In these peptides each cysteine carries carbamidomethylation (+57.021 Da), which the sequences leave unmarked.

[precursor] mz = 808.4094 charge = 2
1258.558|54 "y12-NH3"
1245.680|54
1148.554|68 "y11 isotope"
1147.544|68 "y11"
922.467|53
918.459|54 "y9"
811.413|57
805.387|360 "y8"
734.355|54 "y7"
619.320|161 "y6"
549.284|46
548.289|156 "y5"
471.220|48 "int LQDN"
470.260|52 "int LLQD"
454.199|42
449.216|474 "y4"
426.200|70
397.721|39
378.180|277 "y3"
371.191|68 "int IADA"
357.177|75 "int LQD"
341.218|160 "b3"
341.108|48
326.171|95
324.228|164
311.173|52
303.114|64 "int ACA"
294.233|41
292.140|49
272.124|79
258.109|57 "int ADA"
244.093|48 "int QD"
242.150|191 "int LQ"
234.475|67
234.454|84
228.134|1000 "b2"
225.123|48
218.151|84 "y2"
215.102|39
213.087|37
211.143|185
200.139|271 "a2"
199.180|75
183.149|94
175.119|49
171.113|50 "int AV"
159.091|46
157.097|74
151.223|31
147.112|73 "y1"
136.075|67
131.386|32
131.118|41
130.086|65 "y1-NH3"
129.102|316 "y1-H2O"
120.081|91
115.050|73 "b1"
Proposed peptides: {"[+43.0058]-ALLQDNIADAVACAK": "confident"}
Modifications: carbamylation on the N-terminus
Chemical formula: C67H114N20O24S
Monoisotopic mass: 1614.8036 Da
Bond coverage: 13 of 14
From protein: Lysozyme C (LYZ, P61626)
Position in protein: 101-115
Taxon: Homo sapiens
Measured neutral mass: 1614.804 Da
Order taken from the database: D5-N6

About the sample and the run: Sample species: Homo sapiens. Sample conditions: material: lung tissue; clinical group: lung squamous cell carcinoma tumor; method: label-free LC-MS/MS, Q Exactive, basic reversed-phase fractionation; fraction: bRPLC fraction 06. Dissociation method: HCD.